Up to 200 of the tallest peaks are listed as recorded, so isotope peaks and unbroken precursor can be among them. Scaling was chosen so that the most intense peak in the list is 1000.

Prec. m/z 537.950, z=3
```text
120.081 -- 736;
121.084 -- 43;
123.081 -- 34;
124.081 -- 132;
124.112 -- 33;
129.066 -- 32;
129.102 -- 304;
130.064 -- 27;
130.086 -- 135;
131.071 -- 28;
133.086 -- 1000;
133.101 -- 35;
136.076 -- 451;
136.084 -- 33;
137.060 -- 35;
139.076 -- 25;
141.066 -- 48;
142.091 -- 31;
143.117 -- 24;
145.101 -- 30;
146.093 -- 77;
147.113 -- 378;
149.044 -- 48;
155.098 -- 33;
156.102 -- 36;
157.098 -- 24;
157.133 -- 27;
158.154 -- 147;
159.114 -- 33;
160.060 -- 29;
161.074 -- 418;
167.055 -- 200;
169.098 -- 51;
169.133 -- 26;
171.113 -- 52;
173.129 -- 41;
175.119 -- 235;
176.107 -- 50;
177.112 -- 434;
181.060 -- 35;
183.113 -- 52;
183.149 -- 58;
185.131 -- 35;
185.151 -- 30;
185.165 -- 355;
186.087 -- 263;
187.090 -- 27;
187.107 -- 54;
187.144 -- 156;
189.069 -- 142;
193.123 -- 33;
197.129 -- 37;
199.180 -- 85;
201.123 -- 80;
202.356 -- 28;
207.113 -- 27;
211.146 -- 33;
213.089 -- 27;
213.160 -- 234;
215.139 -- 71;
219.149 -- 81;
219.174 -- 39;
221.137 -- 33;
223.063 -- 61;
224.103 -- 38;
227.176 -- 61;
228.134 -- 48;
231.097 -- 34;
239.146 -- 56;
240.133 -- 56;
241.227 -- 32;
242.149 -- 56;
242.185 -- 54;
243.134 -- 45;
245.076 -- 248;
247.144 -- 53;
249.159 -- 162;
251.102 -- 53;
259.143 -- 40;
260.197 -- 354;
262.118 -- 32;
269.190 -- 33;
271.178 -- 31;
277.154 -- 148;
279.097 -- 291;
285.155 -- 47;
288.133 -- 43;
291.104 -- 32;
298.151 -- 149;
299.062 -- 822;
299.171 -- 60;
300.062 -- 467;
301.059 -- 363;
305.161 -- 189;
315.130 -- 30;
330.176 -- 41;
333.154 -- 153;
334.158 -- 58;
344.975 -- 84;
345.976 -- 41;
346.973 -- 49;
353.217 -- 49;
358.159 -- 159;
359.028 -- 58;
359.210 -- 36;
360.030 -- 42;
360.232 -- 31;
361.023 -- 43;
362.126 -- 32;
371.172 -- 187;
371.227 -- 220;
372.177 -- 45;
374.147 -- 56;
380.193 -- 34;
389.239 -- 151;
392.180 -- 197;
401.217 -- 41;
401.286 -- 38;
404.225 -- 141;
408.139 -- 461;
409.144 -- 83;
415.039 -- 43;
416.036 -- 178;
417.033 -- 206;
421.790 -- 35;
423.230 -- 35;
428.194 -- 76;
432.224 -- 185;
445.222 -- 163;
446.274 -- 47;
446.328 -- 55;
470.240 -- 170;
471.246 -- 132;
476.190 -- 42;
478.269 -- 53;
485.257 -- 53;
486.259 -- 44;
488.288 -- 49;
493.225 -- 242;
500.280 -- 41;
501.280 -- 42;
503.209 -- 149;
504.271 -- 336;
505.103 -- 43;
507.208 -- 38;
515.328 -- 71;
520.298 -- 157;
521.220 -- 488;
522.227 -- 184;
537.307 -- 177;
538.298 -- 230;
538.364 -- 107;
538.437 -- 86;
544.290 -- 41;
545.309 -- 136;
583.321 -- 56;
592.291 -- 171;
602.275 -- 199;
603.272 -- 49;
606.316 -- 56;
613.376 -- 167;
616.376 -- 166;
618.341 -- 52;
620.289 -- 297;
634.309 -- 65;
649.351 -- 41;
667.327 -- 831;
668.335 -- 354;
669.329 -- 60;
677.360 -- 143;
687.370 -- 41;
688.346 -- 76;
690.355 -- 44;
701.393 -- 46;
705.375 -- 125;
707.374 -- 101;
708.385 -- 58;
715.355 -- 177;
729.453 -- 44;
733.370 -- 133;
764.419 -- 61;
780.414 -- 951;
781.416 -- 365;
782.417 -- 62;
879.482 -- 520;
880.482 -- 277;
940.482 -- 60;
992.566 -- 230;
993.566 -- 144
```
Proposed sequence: GMGGAFVLVLYDEIK 70%; or GMGGAFVLVLYDELK 30%
These differ only by I and L, which have the same mass.
Fragment assignments, assuming the first:
| m/z | ion |
|---|---|
| 780.414 | y6 |
| 667.327 | y5 |
| 120.081 | Imm-F |
| 879.482 | y7 |
| 521.220 | b6 |
| 408.139 | internal YDE |
| 136.076 | Imm-Y |
| 161.074 | a2 |
| 147.113 | y1 |
| 781.416 | y6+i |
| 260.197 | y2 |
| 668.335 | y5+i |
| 504.271 | y4 |
| 129.102 | y1-18 |
| 620.289 | b7 |
| 880.482 | y7+i |
| 186.087 | internal GGA |
| 493.225 | a6 |
| 992.566 | y8 |
| 371.227 | y3-18 |
| 602.275 | b7-18 |
| 392.180 | internal LYD |
| 522.227 | b6+i |
| 715.355 | b8-18 |
| 592.291 | a7 |
| 358.159 | internal DEI |
| 333.154 | internal GGAF |
| 389.239 | y3 |
| 503.209 | b6-18 |
| 993.566 | y8+i |
| 189.069 | b2 |
| 130.086 | y1-17 |
| 733.370 | b8 |
| 705.375 | a8 |
| 409.144 | internal YDE+i |
| 782.417 | y6+2i |
| 334.158 | internal GGAF+i |
| 374.147 | b5 |
| 242.185 | y2-18 |
| 486.259 | y4-18 |
| 121.084 | Imm-F+i |
| 187.090 | internal GGA+i |

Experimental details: The sample under study is from Homo sapiens. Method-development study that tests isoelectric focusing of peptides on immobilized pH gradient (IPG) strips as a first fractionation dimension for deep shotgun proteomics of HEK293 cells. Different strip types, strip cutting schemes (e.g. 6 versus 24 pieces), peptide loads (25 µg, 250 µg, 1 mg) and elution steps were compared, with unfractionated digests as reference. Sample conditions: run type: fraction series; strain: HEK293; material: cells; dose: 250 µg peptide; fraction: 03. The peptides result from digestion with trypsin. Precursor fragmentation: HCD.